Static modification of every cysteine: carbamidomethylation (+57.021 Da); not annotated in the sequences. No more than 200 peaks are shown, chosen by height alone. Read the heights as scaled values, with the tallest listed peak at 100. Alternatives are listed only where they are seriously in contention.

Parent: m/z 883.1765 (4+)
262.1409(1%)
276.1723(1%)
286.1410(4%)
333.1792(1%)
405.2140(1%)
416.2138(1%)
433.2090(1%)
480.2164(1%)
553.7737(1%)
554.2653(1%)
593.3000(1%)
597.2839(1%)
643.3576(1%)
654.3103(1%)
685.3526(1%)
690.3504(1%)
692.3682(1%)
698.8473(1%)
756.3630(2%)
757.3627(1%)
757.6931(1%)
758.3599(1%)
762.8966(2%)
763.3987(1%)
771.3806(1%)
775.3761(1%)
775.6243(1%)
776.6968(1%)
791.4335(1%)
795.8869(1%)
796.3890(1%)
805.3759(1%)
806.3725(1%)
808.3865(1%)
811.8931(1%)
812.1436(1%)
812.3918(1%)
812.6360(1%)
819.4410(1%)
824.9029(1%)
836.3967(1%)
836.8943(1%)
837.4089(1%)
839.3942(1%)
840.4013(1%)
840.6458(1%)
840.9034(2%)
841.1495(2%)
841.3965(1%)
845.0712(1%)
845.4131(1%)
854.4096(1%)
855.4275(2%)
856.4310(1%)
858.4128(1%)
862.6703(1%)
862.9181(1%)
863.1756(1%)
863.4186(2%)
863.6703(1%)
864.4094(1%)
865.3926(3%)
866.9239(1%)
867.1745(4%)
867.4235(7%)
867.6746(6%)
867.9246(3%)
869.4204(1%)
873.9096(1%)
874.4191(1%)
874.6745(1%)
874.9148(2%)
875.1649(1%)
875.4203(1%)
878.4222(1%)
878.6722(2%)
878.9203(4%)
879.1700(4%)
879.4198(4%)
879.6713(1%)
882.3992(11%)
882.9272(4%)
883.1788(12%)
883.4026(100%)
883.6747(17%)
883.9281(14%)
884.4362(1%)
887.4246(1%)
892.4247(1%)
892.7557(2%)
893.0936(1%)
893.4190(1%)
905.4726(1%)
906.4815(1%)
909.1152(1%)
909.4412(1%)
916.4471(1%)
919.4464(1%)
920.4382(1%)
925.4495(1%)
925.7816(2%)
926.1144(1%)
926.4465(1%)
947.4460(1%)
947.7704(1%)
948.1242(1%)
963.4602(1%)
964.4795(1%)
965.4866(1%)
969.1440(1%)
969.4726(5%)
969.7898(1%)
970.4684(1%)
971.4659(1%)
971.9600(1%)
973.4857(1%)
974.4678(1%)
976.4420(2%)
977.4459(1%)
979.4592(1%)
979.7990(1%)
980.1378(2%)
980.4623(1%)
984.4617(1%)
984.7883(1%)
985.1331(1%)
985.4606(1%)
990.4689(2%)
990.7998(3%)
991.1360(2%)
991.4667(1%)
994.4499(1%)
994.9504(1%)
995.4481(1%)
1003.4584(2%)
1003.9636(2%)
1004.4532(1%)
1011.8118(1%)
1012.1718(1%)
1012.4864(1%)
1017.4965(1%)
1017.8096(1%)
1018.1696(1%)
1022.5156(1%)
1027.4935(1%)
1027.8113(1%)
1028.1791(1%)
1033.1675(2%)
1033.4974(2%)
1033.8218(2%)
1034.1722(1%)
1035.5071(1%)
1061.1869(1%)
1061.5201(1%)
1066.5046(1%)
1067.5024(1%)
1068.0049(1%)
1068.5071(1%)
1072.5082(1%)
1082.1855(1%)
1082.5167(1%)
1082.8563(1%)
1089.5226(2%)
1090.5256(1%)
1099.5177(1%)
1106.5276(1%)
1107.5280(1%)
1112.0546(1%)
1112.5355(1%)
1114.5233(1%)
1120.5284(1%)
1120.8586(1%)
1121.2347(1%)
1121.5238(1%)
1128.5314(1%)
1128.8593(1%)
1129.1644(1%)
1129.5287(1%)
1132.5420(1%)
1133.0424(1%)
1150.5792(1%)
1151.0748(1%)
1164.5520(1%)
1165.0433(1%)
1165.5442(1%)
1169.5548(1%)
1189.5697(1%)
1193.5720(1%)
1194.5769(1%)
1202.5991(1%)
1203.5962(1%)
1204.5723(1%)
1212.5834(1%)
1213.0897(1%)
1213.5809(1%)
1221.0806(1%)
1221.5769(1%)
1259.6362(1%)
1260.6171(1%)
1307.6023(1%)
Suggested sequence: no peptide assigned
Neutral mass: 3528.677 Da

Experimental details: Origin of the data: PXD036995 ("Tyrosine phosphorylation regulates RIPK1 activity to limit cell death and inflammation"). Source organism: Homo sapiens. Enzyme: trypsin. The peptide ions were fragmented by HCD; the mass spectrometer was Orbitrap Fusion.